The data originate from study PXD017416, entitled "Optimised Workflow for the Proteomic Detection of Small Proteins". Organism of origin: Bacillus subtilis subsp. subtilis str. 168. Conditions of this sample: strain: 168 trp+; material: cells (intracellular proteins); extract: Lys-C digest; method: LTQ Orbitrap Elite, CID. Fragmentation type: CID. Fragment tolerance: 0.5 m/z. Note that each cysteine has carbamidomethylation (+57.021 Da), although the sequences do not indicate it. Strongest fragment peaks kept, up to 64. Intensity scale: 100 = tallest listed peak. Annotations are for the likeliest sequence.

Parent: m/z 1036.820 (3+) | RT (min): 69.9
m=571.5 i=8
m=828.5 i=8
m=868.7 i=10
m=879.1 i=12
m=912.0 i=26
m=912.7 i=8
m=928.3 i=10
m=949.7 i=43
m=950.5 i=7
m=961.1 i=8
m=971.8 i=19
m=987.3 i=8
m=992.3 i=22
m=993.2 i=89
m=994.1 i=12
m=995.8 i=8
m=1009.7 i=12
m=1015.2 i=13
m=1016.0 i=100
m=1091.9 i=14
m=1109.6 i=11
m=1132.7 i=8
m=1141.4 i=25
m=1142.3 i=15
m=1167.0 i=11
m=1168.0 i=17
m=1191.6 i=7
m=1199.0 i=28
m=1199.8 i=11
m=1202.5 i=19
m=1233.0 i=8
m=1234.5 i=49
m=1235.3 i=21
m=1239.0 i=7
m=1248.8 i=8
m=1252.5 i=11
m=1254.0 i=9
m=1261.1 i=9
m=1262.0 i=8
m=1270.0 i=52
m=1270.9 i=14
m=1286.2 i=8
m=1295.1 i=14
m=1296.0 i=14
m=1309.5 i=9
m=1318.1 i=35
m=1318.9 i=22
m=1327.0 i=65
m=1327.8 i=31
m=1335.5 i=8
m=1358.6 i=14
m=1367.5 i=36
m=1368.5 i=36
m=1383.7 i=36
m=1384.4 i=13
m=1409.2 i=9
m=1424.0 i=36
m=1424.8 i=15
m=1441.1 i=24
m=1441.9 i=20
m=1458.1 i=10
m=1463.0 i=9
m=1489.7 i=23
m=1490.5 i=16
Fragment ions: y11 (1191.6); y12 (1248.8); y20^2+ (1091.9); y21^2+ (1141.4); y22^2+ (1199.0); y23^2+ (1234.5); y24^2+ (1270.0); y25^2+ (1327.0); y27^2+ (1441.1); y27^3+ (961.1); y28^2+ (1489.7); y28^3+ (993.2); b8 (828.5); b22^2+ (1167.0); b23^2+ (1233.0); b25^2+ (1318.1); b26^2+ (1367.5); b26^3+ (912.0); b27^2+ (1424.0); b27^3+ (949.7); b11-18 (1109.6)
Best match: MPDLNAADVEAAMRM[+15.9949]VEGTARSMGIVIED
Confidence in the match: 50%
Next best: MPDLNAADVEAAM[+15.9949]RMVEGTARSMGIVIED (45%)
Neutral mass: 3107.438 Da